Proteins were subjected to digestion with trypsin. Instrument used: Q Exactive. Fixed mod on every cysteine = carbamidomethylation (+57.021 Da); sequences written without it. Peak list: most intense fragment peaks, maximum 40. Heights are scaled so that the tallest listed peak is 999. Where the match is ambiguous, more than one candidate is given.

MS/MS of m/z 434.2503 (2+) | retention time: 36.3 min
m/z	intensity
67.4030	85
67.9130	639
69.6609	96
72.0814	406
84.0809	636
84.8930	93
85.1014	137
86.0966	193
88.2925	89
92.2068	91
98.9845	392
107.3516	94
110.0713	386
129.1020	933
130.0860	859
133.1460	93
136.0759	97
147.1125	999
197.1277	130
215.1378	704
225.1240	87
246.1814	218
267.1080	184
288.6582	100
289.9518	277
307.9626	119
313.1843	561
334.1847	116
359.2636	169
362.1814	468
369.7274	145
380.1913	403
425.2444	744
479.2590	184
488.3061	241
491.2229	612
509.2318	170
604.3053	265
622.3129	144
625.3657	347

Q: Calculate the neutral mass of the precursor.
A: 866.486 Da, the result of (m/z minus 1.00728) times 2.

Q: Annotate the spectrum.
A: y(1) +K at 147.11, y(2) +V at 246.18, y(3) +L at 359.26, y(4) +E at 488.31, y(5) +H at 625.37, y(5) 2+ at 313.18, y(6) 2+ +L at 369.73, b(3) +ELH at 380.19, b(4) +E at 509.23, b(5) +L at 622.31, y(1)-H2O at 129.10, y(1)-NH3 at 130.09, b(2)-H2O at 225.12, b(3)-H2O at 362.18, b(4)-H2O at 491.22, b(5)-H2O at 604.31, a(2) at 215.14, precursor-H2O 2+ at 425.24, internal-HE at 267.11, internal-HELV at 479.26, immonium V at 72.08, immonium K-NH3 at 84.08, immonium L/I at 86.10, immonium H at 110.07

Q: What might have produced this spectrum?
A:
  ELHELVK | 99%

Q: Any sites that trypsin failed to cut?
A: No.

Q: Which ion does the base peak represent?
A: The peak at m/z 147.1125 is assigned to y(1), which represents the last residue (K), charge 1+.

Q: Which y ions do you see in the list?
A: y1, y2, y3, y4, y5 and y6.